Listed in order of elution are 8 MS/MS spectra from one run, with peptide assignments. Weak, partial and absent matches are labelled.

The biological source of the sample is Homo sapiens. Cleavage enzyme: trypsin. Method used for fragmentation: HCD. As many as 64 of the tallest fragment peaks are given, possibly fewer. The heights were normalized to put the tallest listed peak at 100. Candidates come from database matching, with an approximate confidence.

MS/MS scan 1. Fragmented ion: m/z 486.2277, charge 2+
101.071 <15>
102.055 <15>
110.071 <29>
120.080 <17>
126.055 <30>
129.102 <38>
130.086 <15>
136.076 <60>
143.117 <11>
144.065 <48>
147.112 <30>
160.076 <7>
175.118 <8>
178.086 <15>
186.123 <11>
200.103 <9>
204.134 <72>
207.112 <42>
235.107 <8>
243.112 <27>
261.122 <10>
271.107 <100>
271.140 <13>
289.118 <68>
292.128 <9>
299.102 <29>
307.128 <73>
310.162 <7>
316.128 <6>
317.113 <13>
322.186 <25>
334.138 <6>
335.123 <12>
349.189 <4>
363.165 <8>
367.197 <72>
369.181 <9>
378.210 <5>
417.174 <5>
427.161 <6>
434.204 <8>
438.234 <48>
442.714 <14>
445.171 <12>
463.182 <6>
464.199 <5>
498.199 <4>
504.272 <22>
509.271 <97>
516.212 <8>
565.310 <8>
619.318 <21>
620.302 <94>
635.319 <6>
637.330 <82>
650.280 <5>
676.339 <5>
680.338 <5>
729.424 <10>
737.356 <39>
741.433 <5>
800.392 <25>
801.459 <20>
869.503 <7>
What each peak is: 147.112 = y1 +K | 204.134 = y2 +G | 367.197 = y3 +Y | 438.234 = y4 +A | 509.271 = y5 +A | 637.330 = y6 +Q | 800.392 = y7 +Y | 335.123 = b2 +(+42.01)-EY | 463.182 = b3 +Q | 129.102 = y1-H2O | 130.086 = y1-NH3 | 186.123 = y2-H2O | 349.189 = y3-H2O | 620.302 = y6-NH3 | 317.113 = b2-H2O | 445.171 = b3-H2O | 516.212 = b4-H2O | 144.065 = a1 | 307.128 = a2 | 200.103 = internal-QA | 207.112 = internal-AY-CO | 235.107 = internal-AY | 271.140 = internal-QAA | 292.128 = internal-YQ | 363.165 = internal-YQA | 434.204 = internal-YQAA | 101.071 = imm Q | 102.055 = imm E | 136.076 = imm Y
Best hit: (+42.01)-EYQAAYGK
Probability: 99%
Modifications: acetylation on the N-terminus; Backbone bonds with an ion: 7 of 7; Order not shown by the fragments: none

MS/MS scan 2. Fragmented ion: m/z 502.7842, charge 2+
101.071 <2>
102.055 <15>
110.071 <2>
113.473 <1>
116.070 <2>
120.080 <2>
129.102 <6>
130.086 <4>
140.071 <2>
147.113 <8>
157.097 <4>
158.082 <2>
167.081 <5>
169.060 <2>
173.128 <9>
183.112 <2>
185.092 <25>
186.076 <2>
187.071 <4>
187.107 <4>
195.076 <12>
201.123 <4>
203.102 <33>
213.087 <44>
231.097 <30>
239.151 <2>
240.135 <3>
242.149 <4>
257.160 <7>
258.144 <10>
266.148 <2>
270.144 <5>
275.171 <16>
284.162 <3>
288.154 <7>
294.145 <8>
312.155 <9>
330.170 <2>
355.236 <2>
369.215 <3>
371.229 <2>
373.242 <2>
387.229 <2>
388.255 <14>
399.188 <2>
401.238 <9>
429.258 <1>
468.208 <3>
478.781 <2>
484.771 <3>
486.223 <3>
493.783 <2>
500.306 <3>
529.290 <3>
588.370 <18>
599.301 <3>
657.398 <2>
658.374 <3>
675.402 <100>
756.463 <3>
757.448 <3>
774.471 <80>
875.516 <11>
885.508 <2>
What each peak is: 147.113 = y1 +K | 275.171 = y2 +Q | 388.255 = y3 +L | 588.370 = y5 +SL | 675.402 = y6 +S | 774.471 = y7 +V | 875.516 = y8 +T | 231.097 = b2 +(+42.01)-ST | 129.102 = y1-H2O | 130.086 = y1-NH3 | 257.160 = y2-H2O | 258.144 = y2-NH3 | 371.229 = y3-NH3 | 657.398 = y6-H2O | 658.374 = y6-NH3 | 756.463 = y7-H2O | 757.448 = y7-NH3 | 429.258 = y8-H2O++ | 213.087 = b2-H2O | 312.155 = b3-H2O | 399.188 = b4-H2O | 486.223 = b5-H2O | 599.301 = b6-H2O | 102.055 = a1 | 203.102 = a2 | 493.783 = precursor-H2O++ | 173.128 = internal-TV-CO | 183.112 = internal-TV-H2O | 187.107 = internal-VS | 201.123 = internal-TV | 242.149 = internal-LQ | 270.144 = internal-TVS-H2O | 288.154 = internal-TVS | 355.236 = internal-LLQ | 401.238 = internal-SSLL | 101.071 = imm Q
Best hit: (+42.01)-STVSSLLQK
Probability: 99%
Modifications: acetylation on the N-terminus; Backbone bonds with an ion: 7 of 8; Order not shown by the fragments: S5-L6

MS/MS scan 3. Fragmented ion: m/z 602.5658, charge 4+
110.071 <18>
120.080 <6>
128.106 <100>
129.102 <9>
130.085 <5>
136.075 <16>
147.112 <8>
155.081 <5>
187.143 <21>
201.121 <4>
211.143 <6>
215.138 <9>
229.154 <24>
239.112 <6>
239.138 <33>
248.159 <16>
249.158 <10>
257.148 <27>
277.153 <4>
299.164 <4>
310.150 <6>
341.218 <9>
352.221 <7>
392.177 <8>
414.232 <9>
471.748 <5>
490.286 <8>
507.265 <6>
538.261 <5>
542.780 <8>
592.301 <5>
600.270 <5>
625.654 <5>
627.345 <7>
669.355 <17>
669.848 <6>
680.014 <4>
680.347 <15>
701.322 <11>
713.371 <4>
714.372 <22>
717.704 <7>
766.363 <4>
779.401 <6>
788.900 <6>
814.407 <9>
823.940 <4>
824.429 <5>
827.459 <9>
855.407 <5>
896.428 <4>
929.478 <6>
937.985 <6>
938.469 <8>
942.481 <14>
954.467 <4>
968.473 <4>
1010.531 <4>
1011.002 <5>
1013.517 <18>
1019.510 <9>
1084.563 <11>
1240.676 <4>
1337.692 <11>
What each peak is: 147.112 = y1 +K | 248.159 = y2 +T | 490.286 = y4 +IE | 627.345 = y5 +H | 714.372 = y6 +S | 827.459 = y7 +L | 414.232 = y7++ | 942.481 = y8 +D | 471.748 = y8++ | 1013.517 = y9 +A | 507.265 = y9++ | 1084.563 = y10 +A | 542.780 = y10++ | 1337.692 = y13 +PGV | 669.355 = y13++ | 823.940 = y16++ +AHT | 937.985 = y18++ +DI | 625.654 = y18+++ | 1019.510 = y19++ +Y | 680.014 = y19+++ | 717.704 = y20+++ +L | 257.148 = b2 +(+42.01)-LT | 129.102 = y1-H2O | 130.085 = y1-NH3 | 779.401 = y15-H2O++ | 929.478 = y18-NH3++ | 1011.002 = y19-NH3++ | 239.138 = b2-H2O | 352.221 = b3-H2O | 128.106 = a1 | 229.154 = a2 | 155.081 = internal-PG | 187.143 = internal-TL-CO | 201.121 = internal-LS | 215.138 = internal-TL | 239.112 = internal-HT | 249.158 = internal-LY-CO | 277.153 = internal-LY | 310.150 = internal-AHT | 392.177 = internal-LYD | 110.071 = imm H | 136.075 = imm Y
Best hit: (+42.01)-LTLYDIAHTPGVAADLSHIETK
Probability: 99%
Modifications: acetylation on the N-terminus; Backbone bonds with an ion: 14 of 21; Order not shown by the fragments: L1-T2, D5-I6, A7-T9, P10-V12, I19-E20

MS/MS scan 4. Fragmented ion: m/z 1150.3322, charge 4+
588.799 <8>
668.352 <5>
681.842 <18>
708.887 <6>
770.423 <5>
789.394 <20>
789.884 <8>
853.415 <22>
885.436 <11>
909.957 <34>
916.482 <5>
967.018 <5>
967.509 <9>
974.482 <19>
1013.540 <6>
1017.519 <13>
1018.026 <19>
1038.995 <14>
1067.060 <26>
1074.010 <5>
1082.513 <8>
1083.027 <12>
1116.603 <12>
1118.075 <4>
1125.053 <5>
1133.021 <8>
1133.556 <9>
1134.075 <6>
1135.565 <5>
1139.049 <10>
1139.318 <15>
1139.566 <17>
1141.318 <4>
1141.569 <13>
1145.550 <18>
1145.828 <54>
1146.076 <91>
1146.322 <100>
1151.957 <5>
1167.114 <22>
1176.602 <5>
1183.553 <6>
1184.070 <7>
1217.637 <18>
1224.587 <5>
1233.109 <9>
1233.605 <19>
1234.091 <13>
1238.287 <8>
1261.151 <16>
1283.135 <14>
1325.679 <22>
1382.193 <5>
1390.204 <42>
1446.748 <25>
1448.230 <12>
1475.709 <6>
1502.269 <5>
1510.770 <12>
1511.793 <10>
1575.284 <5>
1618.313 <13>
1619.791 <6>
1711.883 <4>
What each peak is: 708.887 = y13++ | 916.482 = y17++ | 967.018 = y18++ +T | 1017.519 = y19++ +T | 1067.060 = y20++ +V | 1116.603 = y21++ +V | 1167.114 = y22++ +T | 1217.637 = y23++ +T | 1261.151 = y24++ +S | 1325.679 = y25++ +E | 1390.204 = y26++ +E | 1446.748 = y27++ +I | 1510.770 = y28++ +Q | 1618.313 = y30++ +SQ | 1238.287 = y33+++ +KYW | 770.423 = b6 | 885.436 = b7 +D | 1013.540 = b8 +K | 1176.602 = b9 +Y | 588.799 = b9++ | 681.842 = b10++ +W | 789.394 = b12++ +SQ | 853.415 = b13++ +Q | 909.957 = b14++ +I | 974.482 = b15++ +E | 1038.995 = b16++ +E | 1082.513 = b17++ +S | 1133.021 = b18++ +T | 1183.553 = b19++ +T | 1233.109 = b20++ +V | 1502.269 = y28-NH3++ | 1074.010 = b17-NH3++ | 1224.587 = b20-NH3++ | 1145.828 = precursor-NH3++++ | 1018.026 = y19++ isotope | 1146.076 = precursor-NH3++++ isotope | 1146.322 = precursor-NH3++++ 2nd isotope | 1233.605 = b20++ isotope
Best hit: KNREELDKYWSQQIEESTTVVTTQSAEVGAAETTLTELRR via the M+1 peak
Probability: 90%
Modifications: none; Backbone bonds with an ion: 18 of 39; Order not shown by the fragments: K1-L6, S11-Q12, Q24-E27, V28-R40

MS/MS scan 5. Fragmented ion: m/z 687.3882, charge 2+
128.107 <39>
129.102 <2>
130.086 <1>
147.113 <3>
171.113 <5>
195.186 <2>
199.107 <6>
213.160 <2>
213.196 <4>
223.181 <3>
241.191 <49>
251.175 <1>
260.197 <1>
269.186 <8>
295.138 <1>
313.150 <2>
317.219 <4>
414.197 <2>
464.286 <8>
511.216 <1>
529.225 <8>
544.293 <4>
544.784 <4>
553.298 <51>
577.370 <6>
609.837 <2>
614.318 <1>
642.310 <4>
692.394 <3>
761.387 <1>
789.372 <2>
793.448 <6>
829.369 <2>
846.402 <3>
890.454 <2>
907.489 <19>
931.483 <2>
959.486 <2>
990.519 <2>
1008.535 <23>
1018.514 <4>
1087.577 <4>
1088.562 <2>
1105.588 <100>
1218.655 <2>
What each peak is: 147.113 = y1 +K | 260.197 = y2 +L | 317.219 = y3 +G | 464.286 = y4 +F | 577.370 = y5 +I | 692.394 = y6 +D | 793.448 = y7 +T | 907.489 = y8 +N | 1008.535 = y9 +T | 1105.588 = y10 +P | 553.298 = y10++ | 609.837 = y11++ +L | 269.186 = b2 +(+42.01)-LL | 129.102 = y1-H2O | 130.086 = y1-NH3 | 890.454 = y8-NH3 | 990.519 = y9-H2O | 1087.577 = y10-H2O | 1088.562 = y10-NH3 | 544.293 = y10-H2O++ | 544.784 = y10-NH3++ | 251.175 = b2-H2O | 128.107 = a1 | 241.191 = a2 | 171.113 = internal-GL | 199.107 = internal-PT | 295.138 = internal-PTN-H2O | 313.150 = internal-PTN | 414.197 = internal-PTNT | 529.225 = internal-PTNTD | 642.310 = internal-PTNTDI
Best hit: (+42.01)-LLPTNTDIFGLK
Probability: 99%
Modifications: acetylation on the N-terminus; Backbone bonds with an ion: 11 of 11; Order not shown by the fragments: none

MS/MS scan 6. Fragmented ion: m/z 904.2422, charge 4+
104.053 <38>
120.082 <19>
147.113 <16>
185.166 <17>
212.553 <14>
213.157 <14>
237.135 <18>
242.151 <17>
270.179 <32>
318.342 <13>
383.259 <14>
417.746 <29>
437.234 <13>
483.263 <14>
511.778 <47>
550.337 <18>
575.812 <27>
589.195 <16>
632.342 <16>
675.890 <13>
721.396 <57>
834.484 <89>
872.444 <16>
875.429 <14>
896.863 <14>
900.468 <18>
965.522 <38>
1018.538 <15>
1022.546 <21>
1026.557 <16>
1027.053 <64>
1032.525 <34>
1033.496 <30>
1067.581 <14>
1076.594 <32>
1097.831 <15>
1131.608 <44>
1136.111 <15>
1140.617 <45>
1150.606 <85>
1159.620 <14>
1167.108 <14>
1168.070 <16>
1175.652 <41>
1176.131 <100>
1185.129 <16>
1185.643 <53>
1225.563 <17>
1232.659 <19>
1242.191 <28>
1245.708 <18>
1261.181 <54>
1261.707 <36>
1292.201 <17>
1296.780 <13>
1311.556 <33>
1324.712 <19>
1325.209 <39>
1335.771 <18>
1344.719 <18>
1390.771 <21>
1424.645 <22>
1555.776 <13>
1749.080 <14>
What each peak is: 147.113 = y1 +K | 1032.525 = y9 | 1026.557 = y20++ | 1140.617 = y22++ +Q(+0.98)V | 1176.131 = y23++ +A | 1232.659 = y24++ +I | 1261.181 = y25++ +G | 1325.209 = y27++ +GA | 1159.620 = y36+++ | 237.135 = b2 +HV | 550.337 = b5 +TVI | 721.396 = b8 +GGG | 834.484 = b9 +L | 417.746 = b9++ | 965.522 = b10 +M | 483.263 = b10++ | 1022.546 = b11 +G | 511.778 = b11++ | 1150.606 = b13 +AG | 575.812 = b13++ | 632.342 = b14++ +I | 1136.111 = b25++ | 1185.643 = b26++ +V | 1242.191 = b27++ +L | 900.468 = y8-NH3 | 1067.581 = y21-NH3++ | 1167.108 = y23-H2O++ | 1027.053 = b23-H2O++ | 242.151 = internal-AGI | 270.179 = internal-VIG | 104.053 = imm M
Best hit: HVTVIGGGLMGAGIAQ(+0.98)VAAATGHTVVLVDQTEDILAK
Probability: 80%
Competing matches: HVTVIGGGLMGAGIAQVAAATGHTVVLVDQTEDILAK via the M+1 peak (5%)
Either deamidation, or the instrument picked a heavier isotope.

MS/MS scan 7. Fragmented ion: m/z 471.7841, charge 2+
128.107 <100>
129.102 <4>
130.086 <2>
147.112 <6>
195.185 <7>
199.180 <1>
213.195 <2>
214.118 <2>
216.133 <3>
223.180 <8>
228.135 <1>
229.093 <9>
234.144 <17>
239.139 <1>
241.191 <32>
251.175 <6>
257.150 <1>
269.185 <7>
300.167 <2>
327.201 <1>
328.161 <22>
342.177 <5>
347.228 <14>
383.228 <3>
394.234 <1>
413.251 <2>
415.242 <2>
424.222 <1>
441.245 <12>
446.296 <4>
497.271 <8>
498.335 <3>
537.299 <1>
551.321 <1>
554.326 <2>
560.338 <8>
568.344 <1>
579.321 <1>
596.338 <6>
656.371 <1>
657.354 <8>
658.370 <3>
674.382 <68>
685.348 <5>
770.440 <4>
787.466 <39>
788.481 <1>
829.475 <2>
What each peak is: 147.112 = y1 +K | 234.144 = y2 +S | 347.228 = y3 +I | 446.296 = y4 +V | 560.338 = y5 +N | 674.382 = y6 +N | 787.466 = y7 +L | 394.234 = y7++ | 269.185 = b2 +(+42.01)-LL | 383.228 = b3 +N | 497.271 = b4 +N | 596.338 = b5 +V | 129.102 = y1-H2O | 130.086 = y1-NH3 | 216.133 = y2-H2O | 656.371 = y6-H2O | 657.354 = y6-NH3 | 770.440 = y7-NH3 | 251.175 = b2-H2O | 128.107 = a1 | 241.191 = a2 | 568.344 = a5 | 214.118 = internal-NV | 228.135 = internal-LN | 229.093 = internal-NN | 327.201 = internal-NVI | 328.161 = internal-NNV | 342.177 = internal-LNN | 441.245 = internal-LNNV
Best hit: (+42.01)-LLNNVISK
Probability: 99%
Modifications: acetylation on the N-terminus; Backbone bonds with an ion: 7 of 7; Order not shown by the fragments: none

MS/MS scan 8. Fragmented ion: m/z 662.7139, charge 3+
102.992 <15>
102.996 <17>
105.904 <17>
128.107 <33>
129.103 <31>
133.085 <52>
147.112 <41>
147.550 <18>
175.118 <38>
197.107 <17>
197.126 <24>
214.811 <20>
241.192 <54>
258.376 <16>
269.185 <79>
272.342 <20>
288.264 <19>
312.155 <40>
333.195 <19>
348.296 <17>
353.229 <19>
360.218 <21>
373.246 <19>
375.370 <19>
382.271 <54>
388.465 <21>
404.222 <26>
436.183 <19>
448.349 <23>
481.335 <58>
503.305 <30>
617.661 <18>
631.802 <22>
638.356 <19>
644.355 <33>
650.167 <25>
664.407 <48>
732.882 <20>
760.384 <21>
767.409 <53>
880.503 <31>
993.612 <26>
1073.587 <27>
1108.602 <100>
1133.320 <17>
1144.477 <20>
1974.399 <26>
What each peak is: 147.112 = y1 +K | 333.195 = y2 +W | 404.222 = y3 +A | 503.305 = y4 +V | 767.409 = y6 +TY | 880.503 = y7 +L | 1108.602 = y9 +DI | 269.185 = b2 +(+42.01)-LL | 382.271 = b3 +I | 481.335 = b4 +V | 129.103 = y1-H2O | 644.355 = y11-NH3++ | 664.407 = b6-H2O | 128.107 = a1 | 241.192 = a2 | 197.126 = internal-PV | 312.155 = internal-PVD
Best hit: (+42.01)-LLIVSNPVDILTYVAWK
Probability: 90%
Competing matches: (+42.01)-LIIVSNPVDILTYVAWK (10%)
The I/L forms fit the peaks equally well.
Modifications: acetylation on the N-terminus; Backbone bonds with an ion: 10 of 16; Order not shown by the fragments: L1-L2, S5-V8, D9-I10, T12-Y13